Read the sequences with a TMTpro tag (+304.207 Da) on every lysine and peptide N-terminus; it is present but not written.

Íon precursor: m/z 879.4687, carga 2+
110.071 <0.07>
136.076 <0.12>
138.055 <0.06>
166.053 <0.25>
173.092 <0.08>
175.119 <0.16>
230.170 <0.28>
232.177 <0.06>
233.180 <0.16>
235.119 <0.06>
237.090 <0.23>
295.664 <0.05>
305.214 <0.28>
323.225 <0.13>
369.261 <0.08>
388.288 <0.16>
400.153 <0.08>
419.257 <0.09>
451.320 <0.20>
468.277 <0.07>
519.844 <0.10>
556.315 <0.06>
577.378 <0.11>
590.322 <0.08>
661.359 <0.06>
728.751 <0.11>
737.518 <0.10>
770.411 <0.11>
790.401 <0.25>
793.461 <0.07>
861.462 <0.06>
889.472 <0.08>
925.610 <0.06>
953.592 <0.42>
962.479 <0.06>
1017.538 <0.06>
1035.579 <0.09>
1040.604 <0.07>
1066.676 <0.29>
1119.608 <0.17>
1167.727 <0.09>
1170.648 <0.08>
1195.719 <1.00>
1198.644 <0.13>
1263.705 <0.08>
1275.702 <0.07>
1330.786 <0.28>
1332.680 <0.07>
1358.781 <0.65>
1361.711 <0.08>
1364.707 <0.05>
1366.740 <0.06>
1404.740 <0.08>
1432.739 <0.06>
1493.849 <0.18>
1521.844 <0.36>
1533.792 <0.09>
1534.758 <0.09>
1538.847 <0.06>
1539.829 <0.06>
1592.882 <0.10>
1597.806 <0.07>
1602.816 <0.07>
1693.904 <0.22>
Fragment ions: y1 +M[+15.9949] = 166.053 | y2 +A = 237.090 | y3 +Y = 400.153 | b1 +K = 737.518 | b3 +SE = 953.592 | b4 +I = 1066.676 | b5 +E = 1195.719 | b6 +Y = 1358.781 | b7 +Y = 1521.844 | b8 +A = 1592.882 | y2-CH4SO = 173.092 | a5 = 1167.727 | a6 = 1330.786 | a7 = 1493.849 | Y immonium = 136.076 | cleaved tag = 305.214
Peptide call: KSEIEYYAM[+15.9949], 99%
Calculated monoisotopic mass: 1756.9203 Da
Intensity explained: 49%
Cleavages seen: 7 of 8
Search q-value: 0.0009
Protein's organism: Mus musculus
Observed mass: 1756.923 Da
Order taken from the database: S2-E3

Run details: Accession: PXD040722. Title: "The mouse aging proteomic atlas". The sample is from Mus musculus. Sample details: strain: C57BL/6J; genotype: wild type; mixed in run: ages 6, 15, 24 and 30 months. Protease used: trypsin. Spectrometer: Orbitrap Fusion Lumos.